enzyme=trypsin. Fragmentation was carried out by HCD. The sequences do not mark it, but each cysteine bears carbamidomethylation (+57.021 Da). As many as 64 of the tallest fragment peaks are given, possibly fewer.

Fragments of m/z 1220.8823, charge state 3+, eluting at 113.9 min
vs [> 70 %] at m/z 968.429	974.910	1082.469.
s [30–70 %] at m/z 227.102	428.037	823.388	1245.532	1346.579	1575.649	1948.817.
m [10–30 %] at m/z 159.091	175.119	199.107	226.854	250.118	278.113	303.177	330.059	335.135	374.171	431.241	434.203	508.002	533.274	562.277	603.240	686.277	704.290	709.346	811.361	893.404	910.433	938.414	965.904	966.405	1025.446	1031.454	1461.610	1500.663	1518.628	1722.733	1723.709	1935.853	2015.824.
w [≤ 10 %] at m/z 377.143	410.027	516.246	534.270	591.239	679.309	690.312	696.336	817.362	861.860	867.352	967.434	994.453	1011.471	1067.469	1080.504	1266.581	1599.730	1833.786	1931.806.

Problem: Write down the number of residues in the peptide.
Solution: The peptide has 32 residues.

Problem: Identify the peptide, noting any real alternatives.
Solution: NYGVVYDVTSWTDVLPEFGGDTYGSDNFMQQR (confidence 0.99)

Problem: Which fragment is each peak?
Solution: 159.091 [immonium W] | 175.119 [y1] | 199.107 [internal-PE-CO] | 227.102 [internal-PE] | 250.118 [a2] | 278.113 [b2] | 303.177 [y2] | 335.135 [b3] | 374.171 [internal-PEF] | 377.143 [internal-DNF] | 434.203 [b4] | 516.246 [b5-NH3] | 533.274 [b5] | 562.277 [y4] | 603.240 [internal-PEFGGD] | 679.309 [b6-NH3] | 696.336 [b6] | 709.346 [y5] | 811.361 [b7] | 823.388 [y6] | 861.860 [y15^2+] | 893.404 [b8-NH3] | 910.433 [b8] | 938.414 [y7] | 965.904 [y17-H2O^2+] | 966.405 [y17-NH3^2+] | 974.910 [y17^2+] | 994.453 [b9-NH3] | 1011.471 [b9] | 1025.446 [y8] | 1031.454 [y18^2+] | 1080.504 [b10-H2O] | 1082.469 [y9] | 1245.532 [y10] | 1266.581 [b11-H2O] | 1346.579 [y11] | 1461.610 [y12] | 1500.663 [b13] | 1518.628 [y13] | 1575.649 [y14] | 1599.730 [b14] | 1948.817 [y17]

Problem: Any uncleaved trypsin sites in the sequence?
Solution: None present.

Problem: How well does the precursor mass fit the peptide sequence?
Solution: m/z (calc) = 1220.8790; error = +2.7 ppm.

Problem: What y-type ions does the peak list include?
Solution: y1, y2, y4, y5, y6, y7, y8, y9, y10, y11, y12, y13, y14, y15, y17 and y18.

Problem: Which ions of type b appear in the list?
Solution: b2, b3, b4, b5, b6, b7, b8, b9, b13 and b14.